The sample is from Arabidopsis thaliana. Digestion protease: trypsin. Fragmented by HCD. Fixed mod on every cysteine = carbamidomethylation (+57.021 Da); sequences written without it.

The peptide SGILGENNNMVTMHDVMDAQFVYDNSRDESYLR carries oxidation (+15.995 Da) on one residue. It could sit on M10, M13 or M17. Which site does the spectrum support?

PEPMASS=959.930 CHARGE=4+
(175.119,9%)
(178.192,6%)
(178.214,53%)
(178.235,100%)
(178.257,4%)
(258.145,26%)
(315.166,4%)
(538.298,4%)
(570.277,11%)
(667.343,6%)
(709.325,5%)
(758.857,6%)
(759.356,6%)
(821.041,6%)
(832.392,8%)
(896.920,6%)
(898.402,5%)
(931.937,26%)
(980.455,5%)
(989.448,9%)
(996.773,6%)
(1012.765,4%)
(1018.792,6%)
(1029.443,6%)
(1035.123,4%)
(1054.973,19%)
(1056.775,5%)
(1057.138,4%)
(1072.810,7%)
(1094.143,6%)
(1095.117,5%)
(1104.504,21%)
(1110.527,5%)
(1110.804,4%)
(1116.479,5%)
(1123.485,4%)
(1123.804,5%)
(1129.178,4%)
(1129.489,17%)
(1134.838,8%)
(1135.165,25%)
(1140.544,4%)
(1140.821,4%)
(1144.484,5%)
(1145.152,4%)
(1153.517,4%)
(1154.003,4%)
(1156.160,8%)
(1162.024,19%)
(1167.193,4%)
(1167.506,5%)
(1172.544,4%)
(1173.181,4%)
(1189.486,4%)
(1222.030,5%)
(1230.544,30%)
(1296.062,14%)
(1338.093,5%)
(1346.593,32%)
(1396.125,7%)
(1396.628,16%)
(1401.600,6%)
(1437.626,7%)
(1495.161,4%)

It is on M10, making the peptide SGILGENNNM(+15.99)VTMHDVMDAQFVYDNSRDESYLR. y21²⁺ at 1296.062, y22²⁺ at 1346.593 and y23²⁺ at 1396.125 can be matched with the modification on M10, but not with it on M13. The assignment to M10 agrees with y18²⁺ at 1104.504, y20²⁺ at 1230.544 and y22²⁺ at 1346.593, while the assignment to M17 does not.

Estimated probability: 99%
Peak assignments:
175.119	y1
258.145	b3
538.298	y4
570.277	y9²⁺
667.343	y5
709.325	y11²⁺
758.857	y12²⁺
759.356	y12²⁺ 13C
832.392	y13²⁺
931.937	y15²⁺
980.455	y16-H2O²⁺
989.448	y16²⁺
1029.443	b10-NH3
1054.973	y17²⁺
1094.143	y27³⁺
1104.504	y18²⁺
1129.489	b30³⁺
1153.517	y19-NH3²⁺
1156.160	y29³⁺
1162.024	y19²⁺
1222.030	y20-NH3²⁺
1230.544	y20²⁺
1296.062	y21²⁺
1338.093	y22-NH3²⁺
1346.593	y22²⁺
1396.125	y23²⁺
1396.628	y23²⁺ 13C